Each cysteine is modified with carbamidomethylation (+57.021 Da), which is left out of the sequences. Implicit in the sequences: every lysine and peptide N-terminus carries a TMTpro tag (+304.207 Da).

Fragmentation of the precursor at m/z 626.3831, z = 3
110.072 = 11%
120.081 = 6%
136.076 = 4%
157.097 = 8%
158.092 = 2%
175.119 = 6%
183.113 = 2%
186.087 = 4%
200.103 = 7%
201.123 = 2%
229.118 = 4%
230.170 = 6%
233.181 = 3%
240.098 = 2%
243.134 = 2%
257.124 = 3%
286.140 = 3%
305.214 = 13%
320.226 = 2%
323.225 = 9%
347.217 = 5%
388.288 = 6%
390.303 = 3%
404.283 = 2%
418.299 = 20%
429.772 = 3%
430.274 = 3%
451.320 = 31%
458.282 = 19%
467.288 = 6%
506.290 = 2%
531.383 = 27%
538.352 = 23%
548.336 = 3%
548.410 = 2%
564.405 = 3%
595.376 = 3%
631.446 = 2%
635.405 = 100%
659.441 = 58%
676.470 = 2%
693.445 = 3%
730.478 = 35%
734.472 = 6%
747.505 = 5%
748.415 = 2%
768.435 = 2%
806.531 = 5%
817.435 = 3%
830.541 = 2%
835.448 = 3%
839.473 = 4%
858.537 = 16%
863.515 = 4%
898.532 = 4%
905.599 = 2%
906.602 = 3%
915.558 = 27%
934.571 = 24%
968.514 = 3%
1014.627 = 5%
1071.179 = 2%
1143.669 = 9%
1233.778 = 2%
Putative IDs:
#1 LLQAQGVEVPSK (confidence 0.99)
PTMs: only the fixed ones | Molecular formula: C72[13C]14H147N17[15N]4O24 | Calculated monoisotopic mass: 1876.1279 Da | Matched intensity: 70% | Cleavages seen: 11 of 11 | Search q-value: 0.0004 | Taxon: Python bivittatus | Order not fixed by the main ion series: none
Assigned peaks:
- int. GV, 157.10
- int. QG-CO, 158.09
- int. QG, 186.09
- int. QA, 200.10
- int. VE-CO, 201.12
- int. VE, 229.12
- int. AQG, 257.12
- int. GVE, 286.14
- tag ion, 305.21
- a(1), 390.30
- b(1), 418.30
- y(1), 451.32
- b(2), 531.38
- y(2), 538.35
- a(3), 631.45
- y(3), 635.41
- b(3), 659.44
- b(4), 730.48
- y(4), 734.47
- a(5), 830.54
- b(5), 858.54
- y(5), 863.52
- b(6)-NH3, 898.53
- b(6), 915.56
- b(7), 1014.63
- b(8), 1143.67

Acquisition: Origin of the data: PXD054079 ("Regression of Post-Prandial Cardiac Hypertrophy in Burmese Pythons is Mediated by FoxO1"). The sample under study is from Python bivittatus. Sample details: material: heart ventricle tissue; mixed: pooled feeding timepoints (TMT multiplex). Peptides were generated by digestion with trypsin. Instrument: Q Exactive HF-X. Fragment peaks have been charge-reduced to 1+ wherever their charge could be determined.